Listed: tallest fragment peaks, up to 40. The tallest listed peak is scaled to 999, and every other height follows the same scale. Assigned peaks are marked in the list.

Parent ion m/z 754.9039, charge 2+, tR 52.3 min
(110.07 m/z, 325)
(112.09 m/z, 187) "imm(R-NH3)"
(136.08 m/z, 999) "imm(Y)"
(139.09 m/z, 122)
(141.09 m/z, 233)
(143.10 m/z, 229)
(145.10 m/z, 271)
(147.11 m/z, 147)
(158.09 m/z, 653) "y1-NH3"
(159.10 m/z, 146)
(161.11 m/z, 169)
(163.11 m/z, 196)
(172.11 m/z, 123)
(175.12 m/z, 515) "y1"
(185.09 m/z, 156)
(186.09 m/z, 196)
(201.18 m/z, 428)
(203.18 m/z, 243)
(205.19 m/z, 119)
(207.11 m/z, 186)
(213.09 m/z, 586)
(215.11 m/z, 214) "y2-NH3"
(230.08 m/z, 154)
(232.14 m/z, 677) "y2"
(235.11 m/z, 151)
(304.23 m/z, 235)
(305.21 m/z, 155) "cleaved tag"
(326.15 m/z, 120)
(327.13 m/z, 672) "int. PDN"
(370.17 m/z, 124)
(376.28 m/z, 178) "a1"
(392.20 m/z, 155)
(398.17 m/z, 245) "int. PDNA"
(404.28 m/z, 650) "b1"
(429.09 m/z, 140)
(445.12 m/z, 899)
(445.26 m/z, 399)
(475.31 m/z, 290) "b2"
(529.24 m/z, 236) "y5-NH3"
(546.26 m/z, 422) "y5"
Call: [iTRAQ8plex]-VAYLPDNAEGR - near certain, 99%
Modifications: an iTRAQ 8-plex tag on the N-terminus
Formula: C59[13C]7H105N18[15N]O21
Calculated mass: 1507.7938 Da
Protein match: E3 ubiquitin-protein ligase (Dtx3l, D3Z8X6)
Residues whose order the peaks leave open: Y3-D6, N7-E9

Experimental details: Sample: Rattus rattus. Experimental condition: material: INS-1E insulinoma cells; strain: INS-1E. Enzyme: trypsin. Precursors were fragmented using HCD; instrument: LTQ Orbitrap Velos.